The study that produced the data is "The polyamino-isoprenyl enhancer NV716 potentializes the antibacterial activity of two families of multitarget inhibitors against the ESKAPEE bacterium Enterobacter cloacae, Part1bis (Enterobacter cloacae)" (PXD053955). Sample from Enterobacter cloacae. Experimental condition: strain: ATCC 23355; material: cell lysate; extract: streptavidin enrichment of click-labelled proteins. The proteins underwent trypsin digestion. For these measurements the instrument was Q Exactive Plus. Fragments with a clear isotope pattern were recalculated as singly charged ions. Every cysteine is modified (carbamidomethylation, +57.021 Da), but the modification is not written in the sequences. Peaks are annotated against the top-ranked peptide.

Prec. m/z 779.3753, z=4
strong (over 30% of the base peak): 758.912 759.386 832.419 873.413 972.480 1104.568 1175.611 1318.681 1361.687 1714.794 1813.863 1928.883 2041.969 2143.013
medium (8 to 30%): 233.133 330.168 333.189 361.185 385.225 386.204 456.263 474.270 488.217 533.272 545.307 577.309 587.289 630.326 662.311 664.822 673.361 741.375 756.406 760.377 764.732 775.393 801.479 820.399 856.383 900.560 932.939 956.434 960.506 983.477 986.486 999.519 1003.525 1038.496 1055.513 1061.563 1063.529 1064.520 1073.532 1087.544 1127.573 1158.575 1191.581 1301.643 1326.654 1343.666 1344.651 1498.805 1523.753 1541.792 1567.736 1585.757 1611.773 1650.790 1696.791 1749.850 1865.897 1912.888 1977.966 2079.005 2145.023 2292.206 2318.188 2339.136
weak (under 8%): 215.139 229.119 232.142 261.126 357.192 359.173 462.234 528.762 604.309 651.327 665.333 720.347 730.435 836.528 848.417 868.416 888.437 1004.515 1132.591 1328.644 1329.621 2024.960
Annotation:
361.185: y3
474.270: y4
545.307: y5
673.361: y6
820.399: y7
1063.529: y10
1191.581: y11
1328.644: y12
664.822: y12++
1585.757: y14
1714.794: y15
1813.863: y16
1928.883: y17
2041.969: y18
2143.013: y19
386.204: b3
630.326: b5
873.413: b7
972.480: b8
1073.532: b9
1301.643: b11
651.327: b11++
456.263: y4-H2O
756.406: y7-CH4SO
999.519: y10-CH4SO
587.289: y11-H2O++
720.347: y13-NH3++
1567.736: y14-H2O
1650.790: y15-CH4SO
1696.791: y15-H2O
1749.850: y16-CH4SO
956.434: y17-NH3++
1977.966: y18-CH4SO
2024.960: y18-NH3
2339.136: y21-NH3
856.383: b7-NH3
1055.513: b9-H2O
528.762: b9-NH3++
215.139: int(TL)
229.119: int(LD)
330.168: int(TLD)
488.217: int(PFEN)
Rank 1: KQEPFENVTLDVEEQHQGSVM[+15.9949]QALGER, probability 99%
Chemical formula: C131H208N38O48S | Calculated mass: 3113.4724 Da | Error: -0.1 ppm | Bonds covered: 17 of 26 | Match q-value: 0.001 | Precursor neutral mass: 3113.472 Da | Order not fixed by the main ion series: K1-E3, P4-F5, E6-N7, E14-Q15, G18-V20, G25-R27